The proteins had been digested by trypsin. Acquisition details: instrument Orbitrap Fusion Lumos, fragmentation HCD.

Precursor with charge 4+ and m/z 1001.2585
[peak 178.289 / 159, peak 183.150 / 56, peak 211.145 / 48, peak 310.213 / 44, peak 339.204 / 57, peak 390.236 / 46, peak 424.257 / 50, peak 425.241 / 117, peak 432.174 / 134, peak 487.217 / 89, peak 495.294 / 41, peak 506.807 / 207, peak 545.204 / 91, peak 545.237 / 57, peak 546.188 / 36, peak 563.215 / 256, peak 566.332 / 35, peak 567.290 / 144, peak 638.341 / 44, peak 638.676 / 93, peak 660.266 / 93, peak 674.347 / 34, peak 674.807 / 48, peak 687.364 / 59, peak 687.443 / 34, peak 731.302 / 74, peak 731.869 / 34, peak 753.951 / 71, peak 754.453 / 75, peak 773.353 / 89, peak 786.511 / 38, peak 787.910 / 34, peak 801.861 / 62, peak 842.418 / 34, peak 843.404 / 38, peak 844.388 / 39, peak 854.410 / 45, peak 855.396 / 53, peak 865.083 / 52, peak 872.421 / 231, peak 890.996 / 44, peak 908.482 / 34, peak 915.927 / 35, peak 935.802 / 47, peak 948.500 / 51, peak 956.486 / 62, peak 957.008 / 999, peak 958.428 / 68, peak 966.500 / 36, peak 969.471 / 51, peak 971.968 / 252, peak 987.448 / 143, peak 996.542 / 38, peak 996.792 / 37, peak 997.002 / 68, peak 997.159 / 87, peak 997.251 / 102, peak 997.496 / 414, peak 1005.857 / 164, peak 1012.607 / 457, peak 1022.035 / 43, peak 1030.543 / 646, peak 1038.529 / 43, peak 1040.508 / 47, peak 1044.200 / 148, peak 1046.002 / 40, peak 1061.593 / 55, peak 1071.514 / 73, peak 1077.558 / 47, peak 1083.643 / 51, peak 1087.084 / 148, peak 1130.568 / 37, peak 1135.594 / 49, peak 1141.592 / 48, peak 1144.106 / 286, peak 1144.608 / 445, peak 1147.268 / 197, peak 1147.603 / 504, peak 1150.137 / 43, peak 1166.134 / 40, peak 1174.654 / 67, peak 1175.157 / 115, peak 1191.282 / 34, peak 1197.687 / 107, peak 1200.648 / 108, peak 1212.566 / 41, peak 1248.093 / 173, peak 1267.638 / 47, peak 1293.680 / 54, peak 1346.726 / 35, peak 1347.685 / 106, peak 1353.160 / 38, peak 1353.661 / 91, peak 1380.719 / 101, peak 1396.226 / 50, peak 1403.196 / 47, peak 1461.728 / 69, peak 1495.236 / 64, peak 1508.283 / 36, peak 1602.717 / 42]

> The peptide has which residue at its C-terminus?
Lysine (K)

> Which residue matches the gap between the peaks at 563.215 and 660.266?
For a gap of 97.051, the match is proline (P), with residue mass 97.053.

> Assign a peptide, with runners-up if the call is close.
1. TTNDMPIVDPQGFDALNLFPLQINPHFTNALPEGHK, secure

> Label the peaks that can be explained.
183.150	internal PI-CO
211.145	internal PI
310.213	internal PIV
339.204	internal PLQ
425.241	internal PIVD
432.174	b4
545.204	b5-H2O
545.237	internal PQGFD
546.188	b5-NH3
563.215	b5
566.332	internal PLQIN
567.290	y5
638.341	y17^3
638.676	y17^3+i
660.266	b6
674.347	y12^2
687.364	y18^3
773.353	b7
787.910	y14^2
854.410	b8-H2O
855.396	b8-NH3
872.421	b8
908.482	y16^2
948.500	y9-H2O
957.008	y17^2
966.500	y9
987.448	b9
997.002	prec-NH3^4
997.251	prec-NH3^4+i
997.496	prec-NH3^4+2i
1005.857	y27^3
1022.035	y18-NH3^2
1030.543	y18^2
1044.200	y28^3
1087.084	y19^2
1135.594	y20-NH3^2
1144.106	y20^2
1144.608	y20^2+i
1147.268	y31^3
1147.603	y31^3+i
1200.648	y21^2
1212.566	b11
1293.680	y23^2
1347.685	y12
1461.728	y13
1508.283	y27^2
1602.717	b15
Probably co-isolated: LTAGEMQGGC(cam)FTISSIGGLGTTHFAPIVNAPEVAILGVSK/4 at m/z 1001.02, with y4 390.236, y7 687.443, y8 786.511, y10 1012.607, y11 1083.643, y12 1197.687